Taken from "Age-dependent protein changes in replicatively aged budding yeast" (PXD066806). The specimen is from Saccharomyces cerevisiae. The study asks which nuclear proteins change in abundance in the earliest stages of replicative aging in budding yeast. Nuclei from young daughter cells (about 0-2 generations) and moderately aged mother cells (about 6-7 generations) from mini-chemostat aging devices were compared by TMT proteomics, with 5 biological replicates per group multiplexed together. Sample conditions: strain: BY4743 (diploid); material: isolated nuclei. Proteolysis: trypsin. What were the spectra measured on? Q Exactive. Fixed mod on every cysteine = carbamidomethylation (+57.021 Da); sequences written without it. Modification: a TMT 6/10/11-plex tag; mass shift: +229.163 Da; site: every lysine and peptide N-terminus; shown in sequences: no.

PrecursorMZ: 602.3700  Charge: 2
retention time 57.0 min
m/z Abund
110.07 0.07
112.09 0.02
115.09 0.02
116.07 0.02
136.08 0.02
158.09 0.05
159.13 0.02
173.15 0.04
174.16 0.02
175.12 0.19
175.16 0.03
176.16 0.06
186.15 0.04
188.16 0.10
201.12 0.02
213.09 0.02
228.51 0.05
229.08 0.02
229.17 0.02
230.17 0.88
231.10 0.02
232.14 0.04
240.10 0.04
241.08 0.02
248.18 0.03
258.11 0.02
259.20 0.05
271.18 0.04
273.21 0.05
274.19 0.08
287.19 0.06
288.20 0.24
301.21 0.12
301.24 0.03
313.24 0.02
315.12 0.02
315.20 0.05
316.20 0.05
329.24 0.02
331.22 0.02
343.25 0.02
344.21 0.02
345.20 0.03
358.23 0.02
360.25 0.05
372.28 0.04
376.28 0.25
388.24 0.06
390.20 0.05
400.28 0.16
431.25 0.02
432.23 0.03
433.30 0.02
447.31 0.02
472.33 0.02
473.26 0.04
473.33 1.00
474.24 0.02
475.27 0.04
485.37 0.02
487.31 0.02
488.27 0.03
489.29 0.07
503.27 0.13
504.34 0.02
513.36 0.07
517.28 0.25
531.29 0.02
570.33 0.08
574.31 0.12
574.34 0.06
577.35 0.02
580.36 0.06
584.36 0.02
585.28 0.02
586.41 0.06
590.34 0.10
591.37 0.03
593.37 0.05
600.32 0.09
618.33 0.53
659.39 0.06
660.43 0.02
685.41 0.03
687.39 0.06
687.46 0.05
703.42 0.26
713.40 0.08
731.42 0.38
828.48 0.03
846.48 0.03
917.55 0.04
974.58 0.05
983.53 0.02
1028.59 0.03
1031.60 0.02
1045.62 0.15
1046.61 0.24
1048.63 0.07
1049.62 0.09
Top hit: GTETIPK, 0.98
PTMs: only the fixed ones
Elemental formula: C48[13C]8H96N10[15N]2O16
Matched intensity: 53%
Measured neutral mass: 1202.725 Da
Specificity: one end was not made by the enzyme
Residues the ladder does not order: none
Identified fragments: 473.33 = y2, 230.17 = whole tag, 618.33 = b4, 731.42 = b5, 703.42 = a5, 376.28 = y1, 517.28 = b3, 590.34 = a4, 600.32 = b4-H2O, 713.40 = b5-H2O, 489.29 = a3, 388.24 = b2, 287.19 = b1, 586.41 = y3, 360.25 = a2, 593.37 = prec-H2O^2, 687.46 = y4, 259.20 = a1, 917.55 = y6, 828.48 = b6